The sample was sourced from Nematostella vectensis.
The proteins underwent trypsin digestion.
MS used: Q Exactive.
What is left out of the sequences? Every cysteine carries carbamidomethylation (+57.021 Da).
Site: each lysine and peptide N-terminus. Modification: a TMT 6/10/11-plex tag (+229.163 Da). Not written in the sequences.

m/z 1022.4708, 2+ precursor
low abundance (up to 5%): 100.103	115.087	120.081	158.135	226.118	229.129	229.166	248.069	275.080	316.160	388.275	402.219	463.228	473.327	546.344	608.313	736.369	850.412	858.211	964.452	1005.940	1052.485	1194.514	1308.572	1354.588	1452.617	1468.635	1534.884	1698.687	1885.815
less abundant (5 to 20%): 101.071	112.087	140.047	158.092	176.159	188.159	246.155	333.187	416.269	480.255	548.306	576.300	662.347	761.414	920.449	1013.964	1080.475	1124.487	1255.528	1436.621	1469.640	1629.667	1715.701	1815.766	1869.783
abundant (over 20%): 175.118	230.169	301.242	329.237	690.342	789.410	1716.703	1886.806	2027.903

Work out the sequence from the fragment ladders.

The 2+ precursor ion, m/z 1022.4708, has neutral mass 2042.927 Da.

y-ion series, C-terminus onward, starting at 19.018 (water plus a proton):
y1 175.118: +156.100 = R
y2 246.155: +71.037 = A
y3 333.187: +87.032 = S
y4 480.255: +147.068 = F
y5 608.313: +128.058 = Q
y6 736.369: +128.056 = Q
y7 850.412: +114.043 = N
y8 964.452: +114.040 = N
y9 1124.487: +160.035 = C(+57.02)
y10 1255.528: +131.041 = M
y11 1354.588: +99.060 = V
y12 1468.635: +114.047 = N
y14 1715.701: +247.066 = a gap that may be C(+57.02) + S (this step gives no order)
End of the y ladder to MH+: 328.23 = V with the terminal +229.16

b series, N-terminal end first, starting from the mass of a proton (1.007):
b1 329.237: +328.230 = V with the terminal +229.16
b2 416.269: +87.032 = S
b3 576.300: +160.031 = C(+57.02)
b4 690.342: +114.042 = N
b5 789.410: +99.068 = V
b6 920.449: +131.039 = M
b7 1080.475: +160.026 = C(+57.02)
b8 1194.514: +114.039 = N
b9 1308.572: +114.058 = N
b10 1436.621: +128.049 = Q

Result: VSCNVMCNNQQFSAR, 2042.929 Da (calculated).

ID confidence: 0.99
Fragment matches:
230.17  whole tag
329.24  b1
301.24  a1
175.12  y1
690.34  b4
789.41  b5
920.45  b6
416.27  b2
761.41  a5
333.19  y3
576.30  b3
1255.53  y10
1715.70  y14
480.26  y4
1124.49  y9
158.09  y1-NH3
246.16  y2
662.35  a4
101.07  imm(Q)
1080.48  b7
548.31  a3
112.09  imm(R-NH3)
1436.62  b10
1308.57  b9
229.13  y2-NH3
608.31  y5
388.28  a2
248.07  SC internal
964.45  y8
316.16  y3-NH3
736.37  y6
275.08  CN internal
1354.59  y11
120.08  imm(F)
1468.64  y12
1194.51  b8
850.41  y7
463.23  y4-NH3
1052.49  a7